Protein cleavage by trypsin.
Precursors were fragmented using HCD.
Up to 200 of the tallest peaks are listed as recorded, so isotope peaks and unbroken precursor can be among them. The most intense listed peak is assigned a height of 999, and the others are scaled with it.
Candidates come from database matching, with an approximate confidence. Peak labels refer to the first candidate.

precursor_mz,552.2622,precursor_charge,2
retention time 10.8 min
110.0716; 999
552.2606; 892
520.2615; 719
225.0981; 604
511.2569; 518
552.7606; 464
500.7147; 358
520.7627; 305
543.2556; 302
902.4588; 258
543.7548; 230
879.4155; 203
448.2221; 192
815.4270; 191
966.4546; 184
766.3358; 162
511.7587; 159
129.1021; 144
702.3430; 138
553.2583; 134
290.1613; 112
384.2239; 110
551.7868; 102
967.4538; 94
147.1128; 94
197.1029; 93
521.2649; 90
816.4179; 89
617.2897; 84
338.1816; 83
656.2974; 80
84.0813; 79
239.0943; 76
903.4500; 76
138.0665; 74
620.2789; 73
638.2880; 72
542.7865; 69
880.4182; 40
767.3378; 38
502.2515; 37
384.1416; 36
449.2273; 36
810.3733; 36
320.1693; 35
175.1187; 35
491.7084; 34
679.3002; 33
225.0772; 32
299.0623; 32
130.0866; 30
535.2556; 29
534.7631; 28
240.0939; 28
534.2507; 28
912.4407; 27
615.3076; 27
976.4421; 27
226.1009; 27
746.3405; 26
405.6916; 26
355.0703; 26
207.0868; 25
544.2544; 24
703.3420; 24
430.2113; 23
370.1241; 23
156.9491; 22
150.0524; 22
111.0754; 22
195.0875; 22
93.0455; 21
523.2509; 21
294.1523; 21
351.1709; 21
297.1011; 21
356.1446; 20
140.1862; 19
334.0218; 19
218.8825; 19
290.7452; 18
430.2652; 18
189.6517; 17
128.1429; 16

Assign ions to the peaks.
| m/z | ion |
|---|---|
| 147.1128 | y1 +K |
| 294.1523 | y2 +M[Oxidation] |
| 351.1709 | y3 +G |
| 448.2221 | y4 +P |
| 535.2556 | y5 +S |
| 679.3002 | y7 +GS |
| 766.3358 | y8 +S |
| 879.4155 | y9 +L |
| 966.4546 | y10 +S |
| 225.0981 | b2 +HS |
| 338.1816 | b3 +L |
| 656.2974 | b7 |
| 810.3733 | b9 +PG |
| 405.6916 | b9++ |
| 129.1021 | y1-H2O |
| 130.0866 | y1-NH3 |
| 384.2239 | y4-CH4SO |
| 430.2113 | y4-H2O |
| 615.3076 | y7-CH4SO |
| 702.3430 | y8-CH4SO |
| 815.4270 | y9-CH4SO |
| 902.4588 | y10-CH4SO |
| 207.0868 | b2-H2O |
| 320.1693 | b3-H2O |
| 638.2880 | b7-H2O |
| 197.1029 | a2 |
| 520.2615 | prec-CH4SO++ |
| 543.2556 | prec-H2O++ |
| 552.2606 | prec++ |
| 84.0813 | imm(K-NH3) |
| 110.0716 | imm(H) |
| 111.0754 | imm(H) isotope |
| 226.1009 | b2 isotope |
| 449.2273 | y4 isotope |
| 520.7627 | prec-CH4SO++ isotope |
| 521.2649 | prec-CH4SO++ 2nd isotope |
| 543.7548 | prec-H2O++ isotope |
| 544.2544 | prec-H2O++ 2nd isotope |
| 552.7606 | prec++ isotope |
| 553.2583 | prec++ 2nd isotope |
| 703.3420 | y8-CH4SO isotope |
| 767.3378 | y8 isotope |
| 880.4182 | y9 isotope |
| 967.4538 | y10 isotope |

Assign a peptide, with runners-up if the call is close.
HSLSGSSPGM[Oxidation]K (0.99)

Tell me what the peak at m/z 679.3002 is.
m/z 679.3002 is labelled y7, which refers to the last 7 residues (GSSPGMK), charge 1+.

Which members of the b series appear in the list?
b2, b3, b7 and b9.

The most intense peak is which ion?
The ion imm(H) accounts for m/z 110.0716: the immonium ion of histidine.